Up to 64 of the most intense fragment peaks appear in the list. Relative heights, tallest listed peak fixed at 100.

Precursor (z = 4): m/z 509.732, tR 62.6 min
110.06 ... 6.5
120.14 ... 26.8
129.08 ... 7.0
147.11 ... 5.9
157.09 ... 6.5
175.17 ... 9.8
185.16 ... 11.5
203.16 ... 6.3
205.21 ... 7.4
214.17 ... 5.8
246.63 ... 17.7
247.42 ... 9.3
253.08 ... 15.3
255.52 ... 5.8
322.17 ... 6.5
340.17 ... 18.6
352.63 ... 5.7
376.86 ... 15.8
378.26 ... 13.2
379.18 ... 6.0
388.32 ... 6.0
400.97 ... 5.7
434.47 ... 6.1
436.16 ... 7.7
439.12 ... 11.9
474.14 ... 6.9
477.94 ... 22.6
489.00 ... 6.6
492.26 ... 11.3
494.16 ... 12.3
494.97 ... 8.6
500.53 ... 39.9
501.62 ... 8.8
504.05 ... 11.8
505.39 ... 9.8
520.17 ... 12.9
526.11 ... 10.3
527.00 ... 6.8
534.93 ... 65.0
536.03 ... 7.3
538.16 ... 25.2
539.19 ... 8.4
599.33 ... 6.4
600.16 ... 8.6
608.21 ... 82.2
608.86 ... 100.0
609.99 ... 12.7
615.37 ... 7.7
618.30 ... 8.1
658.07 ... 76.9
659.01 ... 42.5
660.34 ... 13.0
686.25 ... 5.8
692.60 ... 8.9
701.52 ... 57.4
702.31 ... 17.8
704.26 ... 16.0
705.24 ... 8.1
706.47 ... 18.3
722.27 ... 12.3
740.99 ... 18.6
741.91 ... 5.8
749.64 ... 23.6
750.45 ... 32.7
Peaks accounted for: y1 = 175.17, y3 = 494.16, y5++ = 376.86, y7++ = 477.94, y8++ = 534.93, y9++ = 608.21, y10++ = 658.07, y10+++ = 439.12, y11++ = 701.52, y12+++ = 500.53, b2 = 253.08, b3 = 340.17, b5 = 538.16, b7 = 722.27, y1-H2O = 157.09, b3-H2O = 322.17, b5-H2O = 520.17, b7-H2O = 704.26, p-H2O++++ = 505.39, immonium H = 110.06, immonium F = 120.14, b5 13C = 539.19, b7-H2O 13C = 705.24
Peptide call: DHSPTPSVFNSDEERYR
Conf.: high, 99%
Alternative assignments: none
Modifications: none
Matched intensity: 51%
Measured neutral mass: 2034.899 Da

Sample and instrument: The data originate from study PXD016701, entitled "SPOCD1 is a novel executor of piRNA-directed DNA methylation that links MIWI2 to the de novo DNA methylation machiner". Species: Mus musculus. Sample details: material: foetal testis; time: embryonic day 16.5; genotype: Spocd1 HA-tagged (Spocd1HA/+); treatment: benzonase; extract: anti-HA immunoprecipitation. Protein cleavage by trypsin. Acquired on Orbitrap Fusion Lumos with HCD. Low-resolution MS/MS; allow 0.5 m/z on fragment masses.